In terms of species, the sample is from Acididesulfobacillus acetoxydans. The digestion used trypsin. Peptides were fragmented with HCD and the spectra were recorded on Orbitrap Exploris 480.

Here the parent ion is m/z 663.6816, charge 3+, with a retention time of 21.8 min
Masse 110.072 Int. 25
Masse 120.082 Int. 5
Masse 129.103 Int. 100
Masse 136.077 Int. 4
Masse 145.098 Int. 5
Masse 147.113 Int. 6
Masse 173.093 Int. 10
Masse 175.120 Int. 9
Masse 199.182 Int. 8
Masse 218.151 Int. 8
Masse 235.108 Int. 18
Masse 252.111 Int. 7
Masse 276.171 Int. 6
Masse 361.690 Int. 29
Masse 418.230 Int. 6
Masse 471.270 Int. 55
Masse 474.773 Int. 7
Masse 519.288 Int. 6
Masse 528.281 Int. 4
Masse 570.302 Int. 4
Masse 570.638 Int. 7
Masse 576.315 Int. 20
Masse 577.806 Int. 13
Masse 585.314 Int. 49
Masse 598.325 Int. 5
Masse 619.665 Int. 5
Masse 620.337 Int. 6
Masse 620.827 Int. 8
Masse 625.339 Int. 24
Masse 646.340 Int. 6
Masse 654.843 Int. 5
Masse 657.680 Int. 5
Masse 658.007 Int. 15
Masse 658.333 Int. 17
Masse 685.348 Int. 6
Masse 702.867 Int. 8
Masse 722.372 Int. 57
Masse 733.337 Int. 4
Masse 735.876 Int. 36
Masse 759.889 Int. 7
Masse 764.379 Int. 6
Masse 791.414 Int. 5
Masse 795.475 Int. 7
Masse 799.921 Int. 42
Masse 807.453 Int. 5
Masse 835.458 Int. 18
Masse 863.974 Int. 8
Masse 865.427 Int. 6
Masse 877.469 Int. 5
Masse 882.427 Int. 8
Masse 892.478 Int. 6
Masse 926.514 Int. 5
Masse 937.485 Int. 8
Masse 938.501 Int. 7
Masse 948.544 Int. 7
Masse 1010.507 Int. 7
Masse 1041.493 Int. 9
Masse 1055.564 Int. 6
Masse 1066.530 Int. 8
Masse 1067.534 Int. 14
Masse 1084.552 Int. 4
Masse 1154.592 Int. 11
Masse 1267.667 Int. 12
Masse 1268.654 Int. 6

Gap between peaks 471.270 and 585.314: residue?
Measured gap 114.044 versus residue mass 114.043: a match to asparagine (N).

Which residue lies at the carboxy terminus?
R (arginine).

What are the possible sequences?
1. DFKKTEYELLHNPQAR (99%)

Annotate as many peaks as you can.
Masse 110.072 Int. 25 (H immonium)
Masse 120.082 Int. 5 (F immonium)
Masse 129.103 Int. 100 (unassigned)
Masse 136.077 Int. 4 (Y immonium)
Masse 145.098 Int. 5 (unassigned)
Masse 147.113 Int. 6 (unassigned)
Masse 173.093 Int. 10 (unassigned)
Masse 175.120 Int. 9 (y1)
Masse 199.182 Int. 8 (unassigned)
Masse 218.151 Int. 8 (unassigned)
Masse 235.108 Int. 18 (a2)
Masse 252.111 Int. 7 (internal HN)
Masse 276.171 Int. 6 (internal FK)
Masse 361.690 Int. 29 (y6++)
Masse 418.230 Int. 6 (y7++)
Masse 471.270 Int. 55 (y4)
Masse 474.773 Int. 7 (y8++)
Masse 519.288 Int. 6 (b4)
Masse 528.281 Int. 4 (unassigned)
Masse 570.302 Int. 4 (unassigned)
Masse 570.638 Int. 7 (unassigned)
Masse 576.315 Int. 20 (y14+++)
Masse 577.806 Int. 13 (unassigned)
Masse 585.314 Int. 49 (y5)
Masse 598.325 Int. 5 (unassigned)
Masse 619.665 Int. 5 (unassigned)
Masse 620.337 Int. 6 (b5)
Masse 620.827 Int. 8 (y10++)
Masse 625.339 Int. 24 (b10-H2O++)
Masse 646.340 Int. 6 (unassigned)
Masse 654.843 Int. 5 (unassigned)
Masse 657.680 Int. 5 (p-H2O+++)
Masse 658.007 Int. 15 (p-NH3+++)
Masse 658.333 Int. 17 (unassigned)
Masse 685.348 Int. 6 (y11++)
Masse 702.867 Int. 8 (b11++)
Masse 722.372 Int. 57 (y6)
Masse 733.337 Int. 4 (unassigned)
Masse 735.876 Int. 36 (y12++)
Masse 759.889 Int. 7 (b12++)
Masse 764.379 Int. 6 (unassigned)
Masse 791.414 Int. 5 (y13-NH3++)
Masse 795.475 Int. 7 (unassigned)
Masse 799.921 Int. 42 (y13++)
Masse 807.453 Int. 5 (unassigned)
Masse 835.458 Int. 18 (y7)
Masse 863.974 Int. 8 (y14++)
Masse 865.427 Int. 6 (unassigned)
Masse 877.469 Int. 5 (unassigned)
Masse 882.427 Int. 8 (unassigned)
Masse 892.478 Int. 6 (unassigned)
Masse 926.514 Int. 5 (unassigned)
Masse 937.485 Int. 8 (unassigned)
Masse 938.501 Int. 7 (unassigned)
Masse 948.544 Int. 7 (y8)
Masse 1010.507 Int. 7 (unassigned)
Masse 1041.493 Int. 9 (b8)
Masse 1055.564 Int. 6 (unassigned)
Masse 1066.530 Int. 8 (unassigned)
Masse 1067.534 Int. 14 (unassigned)
Masse 1084.552 Int. 4 (unassigned)
Masse 1154.592 Int. 11 (b9)
Masse 1267.667 Int. 12 (b10)
Masse 1268.654 Int. 6 (unassigned)